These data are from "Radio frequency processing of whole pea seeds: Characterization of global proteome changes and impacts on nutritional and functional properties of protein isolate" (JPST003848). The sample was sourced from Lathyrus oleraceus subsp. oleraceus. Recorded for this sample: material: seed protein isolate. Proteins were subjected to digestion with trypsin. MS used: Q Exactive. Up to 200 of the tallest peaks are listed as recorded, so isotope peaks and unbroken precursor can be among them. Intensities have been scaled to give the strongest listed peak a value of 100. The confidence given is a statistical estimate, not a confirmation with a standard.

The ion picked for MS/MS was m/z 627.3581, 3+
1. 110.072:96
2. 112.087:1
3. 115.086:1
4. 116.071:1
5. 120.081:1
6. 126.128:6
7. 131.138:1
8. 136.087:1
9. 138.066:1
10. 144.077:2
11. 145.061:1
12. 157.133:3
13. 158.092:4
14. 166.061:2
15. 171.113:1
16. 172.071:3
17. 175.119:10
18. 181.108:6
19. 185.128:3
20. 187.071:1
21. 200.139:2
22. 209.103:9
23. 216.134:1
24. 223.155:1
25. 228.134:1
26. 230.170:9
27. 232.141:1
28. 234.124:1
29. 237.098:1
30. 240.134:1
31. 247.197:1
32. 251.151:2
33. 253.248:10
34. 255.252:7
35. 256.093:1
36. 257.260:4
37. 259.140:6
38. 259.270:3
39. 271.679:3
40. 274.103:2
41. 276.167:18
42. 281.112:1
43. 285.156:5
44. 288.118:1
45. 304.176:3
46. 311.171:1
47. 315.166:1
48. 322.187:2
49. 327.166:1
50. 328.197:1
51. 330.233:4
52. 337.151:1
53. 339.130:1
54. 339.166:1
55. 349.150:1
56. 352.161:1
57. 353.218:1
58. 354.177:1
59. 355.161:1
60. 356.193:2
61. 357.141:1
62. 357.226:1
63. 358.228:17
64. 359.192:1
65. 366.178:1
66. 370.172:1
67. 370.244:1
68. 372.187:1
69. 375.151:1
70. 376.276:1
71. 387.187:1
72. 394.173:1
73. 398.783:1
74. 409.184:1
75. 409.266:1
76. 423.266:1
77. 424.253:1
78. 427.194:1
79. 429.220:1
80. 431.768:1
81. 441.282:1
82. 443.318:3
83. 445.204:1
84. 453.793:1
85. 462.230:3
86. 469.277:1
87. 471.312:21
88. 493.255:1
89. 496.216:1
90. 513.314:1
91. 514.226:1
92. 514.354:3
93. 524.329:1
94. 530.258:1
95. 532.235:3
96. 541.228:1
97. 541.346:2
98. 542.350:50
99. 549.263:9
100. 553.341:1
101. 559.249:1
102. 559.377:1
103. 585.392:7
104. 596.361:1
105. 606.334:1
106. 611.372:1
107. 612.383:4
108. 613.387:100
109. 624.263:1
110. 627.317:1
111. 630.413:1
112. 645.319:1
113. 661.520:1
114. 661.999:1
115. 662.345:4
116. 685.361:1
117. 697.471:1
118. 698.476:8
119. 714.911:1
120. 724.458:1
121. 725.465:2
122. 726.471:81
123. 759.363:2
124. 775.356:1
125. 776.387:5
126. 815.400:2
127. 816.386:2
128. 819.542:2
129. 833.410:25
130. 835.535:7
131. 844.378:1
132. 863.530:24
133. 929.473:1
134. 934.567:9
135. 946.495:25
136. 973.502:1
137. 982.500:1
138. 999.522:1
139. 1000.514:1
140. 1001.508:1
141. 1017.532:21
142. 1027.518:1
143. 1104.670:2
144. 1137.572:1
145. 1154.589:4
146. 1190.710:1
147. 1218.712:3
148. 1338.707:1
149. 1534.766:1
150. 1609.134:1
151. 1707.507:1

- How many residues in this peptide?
  16 residues.

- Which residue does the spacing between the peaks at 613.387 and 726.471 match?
  Subtraction gives 113.084, which matches the residue mass of leucine or isoleucine (L/I) (113.084).

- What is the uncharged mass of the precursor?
  Mass (neutral) 1879.052 Da, computed as (m/z − 1.00728) × 3.

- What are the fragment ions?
  613.387 b4, 110.072 immonium H, 726.471 b5, 542.350 b3, 833.410 y8, 946.495 y9, 863.530 b6, 1017.532 y10, 471.312 b2, 276.167 y2, 358.228 b1, 175.119 y1, 549.263 y5, 209.103 int HA, 934.567 b7, 230.170 cleaved tag, 698.476 a5, 835.535 a6, 585.392 a4, 259.140 y2-NH3, 126.128 reporter, 181.108 int HA-CO, 776.387 y7, 285.156 int LGN, 1154.589 y11, 158.092 y1-NH3, 662.345 y6, 330.233 a1, 514.354 a3, 532.235 y5-NH3, 443.318 a2, 1218.712 b10, 462.230 y4, 157.133 int LA-CO, 185.128 int LA, 172.071 int GN, 274.103 int SGE, 251.151 int LH, 322.187 int ALH, 1104.670 b9, 759.363 y7-NH3, 356.193 int ALGN, 816.386 y8-NH3, 200.139 int NI-CO, 144.077 int GN-CO, 815.400 y8-H2O, 445.204 y4-NH3, 929.473 y9-NH3, 131.138 reporter, 112.087 immonium R-NH3, 1000.514 y10-NH3, 999.522 y10-H2O, 524.329 b8++, 375.151 int SGET, 228.134 int NI, 1137.572 y11-NH3, 145.061 int SG, 256.093 int SGE-H2O, 171.113 int LG, 187.071 int GE, 1338.707 y13, 223.155 int LH-CO, 423.266 b6-H2O++, 372.187 int GNIS, 288.118 int GET, 315.166 int NIS, 645.319 y6-NH3, 387.187 int ISGE, 596.361 b4-NH3

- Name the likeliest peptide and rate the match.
  [+229.1629]-QLAALHALGNISGETR - confident

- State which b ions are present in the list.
  b1, b2, b3, b4, b5, b6, b7, b8, b9 and b10.